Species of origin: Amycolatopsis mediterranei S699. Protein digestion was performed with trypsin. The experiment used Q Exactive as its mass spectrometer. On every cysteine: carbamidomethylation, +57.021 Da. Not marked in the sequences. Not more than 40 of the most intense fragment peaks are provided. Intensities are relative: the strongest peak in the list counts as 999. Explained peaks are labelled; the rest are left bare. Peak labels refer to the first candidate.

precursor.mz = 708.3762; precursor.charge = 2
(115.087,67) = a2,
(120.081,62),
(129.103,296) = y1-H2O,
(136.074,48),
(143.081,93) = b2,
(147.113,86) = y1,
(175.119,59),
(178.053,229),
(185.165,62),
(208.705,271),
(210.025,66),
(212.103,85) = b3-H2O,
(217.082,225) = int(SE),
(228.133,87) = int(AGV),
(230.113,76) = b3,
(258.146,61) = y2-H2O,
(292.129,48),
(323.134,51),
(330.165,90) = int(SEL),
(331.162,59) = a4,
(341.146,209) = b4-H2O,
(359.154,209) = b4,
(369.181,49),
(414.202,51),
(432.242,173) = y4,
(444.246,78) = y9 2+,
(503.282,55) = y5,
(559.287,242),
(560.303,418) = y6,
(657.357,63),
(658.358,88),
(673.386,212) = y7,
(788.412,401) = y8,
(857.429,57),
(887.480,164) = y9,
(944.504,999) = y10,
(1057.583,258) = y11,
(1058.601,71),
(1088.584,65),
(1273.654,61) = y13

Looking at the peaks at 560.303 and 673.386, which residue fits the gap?
Gap 113.083: leucine or isoleucine (L/I), residue mass 113.084.

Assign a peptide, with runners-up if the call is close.
AASELGVDIGAGVEK
Confidence: confident, 99%
Close rivals: n/a

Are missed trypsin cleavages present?
Count: 0.

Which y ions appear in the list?
y1, y4, y5, y6, y7, y8, y9, y10, y11 and y13.

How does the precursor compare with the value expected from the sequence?
The calculated m/z comes out at 708.3725, for an error of +5.3 ppm.

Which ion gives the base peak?
m/z 944.504 corresponds to y10, i.e. the last 10 residues (GVDIGAGVEK), charge 1+.